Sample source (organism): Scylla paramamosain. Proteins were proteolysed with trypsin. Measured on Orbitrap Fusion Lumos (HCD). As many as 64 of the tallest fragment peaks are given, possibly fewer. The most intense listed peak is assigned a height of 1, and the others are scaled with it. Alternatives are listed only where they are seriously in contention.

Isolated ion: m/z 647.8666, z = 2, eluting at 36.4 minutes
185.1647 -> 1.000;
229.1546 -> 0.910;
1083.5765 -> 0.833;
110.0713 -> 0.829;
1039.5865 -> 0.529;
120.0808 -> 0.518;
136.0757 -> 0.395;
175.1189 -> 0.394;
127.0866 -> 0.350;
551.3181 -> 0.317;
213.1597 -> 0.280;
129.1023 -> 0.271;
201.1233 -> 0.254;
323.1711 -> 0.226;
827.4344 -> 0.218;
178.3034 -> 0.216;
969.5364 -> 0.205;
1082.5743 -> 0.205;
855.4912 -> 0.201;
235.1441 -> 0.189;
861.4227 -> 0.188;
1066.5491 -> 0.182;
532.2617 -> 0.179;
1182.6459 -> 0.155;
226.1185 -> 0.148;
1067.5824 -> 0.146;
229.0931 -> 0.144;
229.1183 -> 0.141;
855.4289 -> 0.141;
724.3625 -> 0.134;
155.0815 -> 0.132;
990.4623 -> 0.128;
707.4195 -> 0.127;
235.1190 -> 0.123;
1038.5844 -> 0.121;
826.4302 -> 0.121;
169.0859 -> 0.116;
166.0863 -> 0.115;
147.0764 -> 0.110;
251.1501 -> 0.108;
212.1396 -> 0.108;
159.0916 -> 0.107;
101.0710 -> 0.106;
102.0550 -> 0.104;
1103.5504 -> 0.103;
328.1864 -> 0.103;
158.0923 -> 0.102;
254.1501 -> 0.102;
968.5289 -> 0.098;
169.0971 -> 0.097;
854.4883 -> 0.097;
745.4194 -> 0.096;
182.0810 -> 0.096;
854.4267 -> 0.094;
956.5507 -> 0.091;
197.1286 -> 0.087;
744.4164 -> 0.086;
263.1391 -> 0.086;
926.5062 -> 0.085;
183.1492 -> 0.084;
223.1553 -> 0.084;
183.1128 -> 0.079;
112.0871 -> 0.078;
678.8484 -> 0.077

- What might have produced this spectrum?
  1. IVNNFRPPQPL | secure

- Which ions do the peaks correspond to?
  101.0710: imm(Q)
112.0871: imm(R-NH3)
120.0808: imm(F)
185.1647: a2
213.1597: b2
229.1546: y2
323.1711: int(PPQ)
532.2617: int(NNFR)
551.3181: y5
707.4195: y6
744.4164: b6
854.4883: y7
968.5289: y8
1082.5743: y9

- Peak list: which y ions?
  y2, y5, y6, y7, y8 and y9.

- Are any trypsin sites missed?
  No missed sites.